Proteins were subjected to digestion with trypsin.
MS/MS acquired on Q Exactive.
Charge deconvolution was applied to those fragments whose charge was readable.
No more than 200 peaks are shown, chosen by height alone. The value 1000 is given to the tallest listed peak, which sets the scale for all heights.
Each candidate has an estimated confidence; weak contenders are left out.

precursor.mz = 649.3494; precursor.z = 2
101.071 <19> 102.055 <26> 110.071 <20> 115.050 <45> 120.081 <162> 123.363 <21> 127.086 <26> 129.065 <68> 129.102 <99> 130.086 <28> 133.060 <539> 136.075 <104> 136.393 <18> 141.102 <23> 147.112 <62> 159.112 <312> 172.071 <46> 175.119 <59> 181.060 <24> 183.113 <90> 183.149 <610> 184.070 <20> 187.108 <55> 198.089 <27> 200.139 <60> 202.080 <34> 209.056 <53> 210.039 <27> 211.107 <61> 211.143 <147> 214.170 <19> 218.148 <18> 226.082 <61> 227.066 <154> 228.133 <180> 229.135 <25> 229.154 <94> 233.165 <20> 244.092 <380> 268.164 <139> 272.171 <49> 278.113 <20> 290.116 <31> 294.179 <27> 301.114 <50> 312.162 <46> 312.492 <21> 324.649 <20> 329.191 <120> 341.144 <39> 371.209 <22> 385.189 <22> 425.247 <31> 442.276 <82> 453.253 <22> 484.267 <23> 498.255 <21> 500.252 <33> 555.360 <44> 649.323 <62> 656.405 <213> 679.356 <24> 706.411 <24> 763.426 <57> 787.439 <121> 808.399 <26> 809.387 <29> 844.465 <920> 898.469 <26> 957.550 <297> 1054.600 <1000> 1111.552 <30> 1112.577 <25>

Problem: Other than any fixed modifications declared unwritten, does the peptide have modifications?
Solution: No reportable modification.

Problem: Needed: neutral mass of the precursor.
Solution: The value is 1296.684 Da, the product of (m/z − 1.00728) and 2.

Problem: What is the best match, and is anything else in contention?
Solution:
1. DQPLGMTILGPR (confidence 99%)

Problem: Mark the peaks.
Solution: 175.119 y1, 272.171 y2, 329.191 y3, 442.276 y4, 555.360 y5, 656.405 y6, 787.439 y7, 844.465 y8, 957.550 y9, 1054.600 y10, 244.092 b2, 341.144 b3, 312.162 y3-NH3, 425.247 y4-NH3, 226.082 b2-H2O, 227.066 b2-NH3, 183.149 internal PL-CO, 211.143 internal PL, 268.164 internal PLG, 290.116 internal GMT, 500.252 internal PLGMT, 101.071 Q immonium

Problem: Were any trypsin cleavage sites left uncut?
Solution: Missed cleavages: none.

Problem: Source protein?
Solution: mitochondrial processing peptidase (DASC09_037340, A0AAV5QP10, Saccharomycopsis crataegensis), residues 176 to 187.

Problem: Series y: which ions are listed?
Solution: y1, y2, y3, y4, y5, y6, y7, y8, y9 and y10.